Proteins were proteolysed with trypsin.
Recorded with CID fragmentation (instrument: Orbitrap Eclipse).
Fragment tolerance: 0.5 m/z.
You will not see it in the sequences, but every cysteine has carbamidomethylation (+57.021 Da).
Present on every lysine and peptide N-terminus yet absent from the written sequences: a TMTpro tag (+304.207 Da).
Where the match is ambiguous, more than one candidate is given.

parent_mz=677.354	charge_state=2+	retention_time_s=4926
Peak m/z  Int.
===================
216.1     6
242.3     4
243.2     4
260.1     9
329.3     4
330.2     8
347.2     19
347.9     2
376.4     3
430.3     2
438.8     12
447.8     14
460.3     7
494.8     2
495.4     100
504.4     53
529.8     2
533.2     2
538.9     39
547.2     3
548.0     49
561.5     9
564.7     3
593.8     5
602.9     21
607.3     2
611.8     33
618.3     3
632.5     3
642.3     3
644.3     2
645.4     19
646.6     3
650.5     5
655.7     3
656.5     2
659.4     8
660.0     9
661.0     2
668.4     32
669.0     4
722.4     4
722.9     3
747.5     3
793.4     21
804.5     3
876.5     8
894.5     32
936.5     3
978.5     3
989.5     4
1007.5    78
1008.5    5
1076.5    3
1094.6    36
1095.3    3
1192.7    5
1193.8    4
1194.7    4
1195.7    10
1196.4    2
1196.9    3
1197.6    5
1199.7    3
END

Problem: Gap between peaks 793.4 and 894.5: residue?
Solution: Between the peaks lies a gap of 101.1, matching threonine (T), for which the residue mass is 101.0.

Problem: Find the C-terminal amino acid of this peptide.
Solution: It is leucine or isoleucine (L/I).

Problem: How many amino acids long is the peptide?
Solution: Number of residues: 10.

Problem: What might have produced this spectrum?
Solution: ACADATLSQI
Conf.: very high

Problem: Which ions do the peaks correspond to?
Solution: 260.1 -> y2, 347.2 -> y3, 460.3 -> y4, 561.5 -> y5, 632.5 -> y6, 747.5 -> y7, 978.5 -> y9, 376.4 -> b1, 607.3 -> b3, 722.4 -> b4, 793.4 -> b5, 894.5 -> b6, 1007.5 -> b7, 1094.6 -> b8, 243.2 -> y2-NH3, 330.2 -> y3-NH3, 876.5 -> b6-H2O, 989.5 -> b7-H2O, 1076.5 -> b8-H2O, 668.4 -> prec-H2O 2+, 1008.5 -> b7 iso1

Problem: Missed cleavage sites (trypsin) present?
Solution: No, none.

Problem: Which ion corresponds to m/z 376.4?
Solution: The ion at m/z 376.4 is b1, corresponding to the first residue (A), charge 1+.

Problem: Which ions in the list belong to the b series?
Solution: b1, b3, b4, b5, b6, b7 and b8.